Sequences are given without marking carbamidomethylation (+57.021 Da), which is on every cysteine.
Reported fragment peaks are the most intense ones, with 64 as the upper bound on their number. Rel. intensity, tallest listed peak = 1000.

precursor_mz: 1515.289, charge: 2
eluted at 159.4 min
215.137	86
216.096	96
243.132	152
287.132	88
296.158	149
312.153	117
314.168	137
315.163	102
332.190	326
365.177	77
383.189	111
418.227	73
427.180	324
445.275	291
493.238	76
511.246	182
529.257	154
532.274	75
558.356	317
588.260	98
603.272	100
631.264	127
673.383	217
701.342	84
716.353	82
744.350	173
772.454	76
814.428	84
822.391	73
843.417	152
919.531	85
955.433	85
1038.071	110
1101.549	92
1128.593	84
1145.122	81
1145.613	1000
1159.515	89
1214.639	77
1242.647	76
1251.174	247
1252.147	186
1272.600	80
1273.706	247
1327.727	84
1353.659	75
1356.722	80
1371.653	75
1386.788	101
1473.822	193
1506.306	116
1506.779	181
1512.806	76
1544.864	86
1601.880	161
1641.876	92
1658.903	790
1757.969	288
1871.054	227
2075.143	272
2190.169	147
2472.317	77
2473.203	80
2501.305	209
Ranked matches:
- ELASQPDVDGFLVGGASLKPEFVDIINAK (high, 99%)
Modifications: none | Matched intensity: 81% | Bonds covered: 20 of 28 | Residues whose order the peaks leave open: E1-L2, S4-Q5, P6-D7, G10-F11, P20-F22, N27-K29
Peak labels: {"1145.613": "y10", "1658.903": "y16", "332.190": "y3", "427.180": "internal-PDVD", "558.356": "y5", "445.275": "y4", "1757.969": "y17", "2075.143": "y20", "1273.706": "y11", "1251.174": "y24(2+)", "1871.054": "y18", "673.383": "y6", "2501.305": "y24", "1473.822": "y13", "511.246": "b5-H2O", "1506.779": "precursor-NH3(2+)", "1601.880": "y15", "529.257": "b5", "243.132": "b2", "296.158": "b3-H2O", "2190.169": "y21", "314.168": "b3", "631.264": "internal-PDVDGF", "312.153": "internal-PDV", "383.189": "b4-H2O", "1038.071": "y20(2+)", "315.163": "y3-NH3", "1386.788": "y12", "588.260": "internal-PEFVD", "216.096": "internal-SQ", "1641.876": "y16-NH3", "1159.515": "b11", "287.132": "internal-ASQ", "1544.864": "y14", "215.137": "a2", "955.433": "b9", "701.342": "internal-PEFVDI", "1128.593": "y10-NH3", "1145.122": "y22(2+)", "1272.600": "b12", "1242.647": "y24-NH3(2+)", "772.454": "y7", "1353.659": "b13-H2O", "822.391": "b8-H2O"}

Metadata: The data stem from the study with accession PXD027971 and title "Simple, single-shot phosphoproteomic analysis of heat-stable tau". The study's record names Macaca mulatta and Rattus norvegicus. The sample: material: dorsolateral prefrontal cortex; time: 25.3 years of age; age group: aged; extract: heat-stable fraction, total lysate (unenriched). The proteins were cleaved with trypsin. What were the spectra measured on? Q Exactive.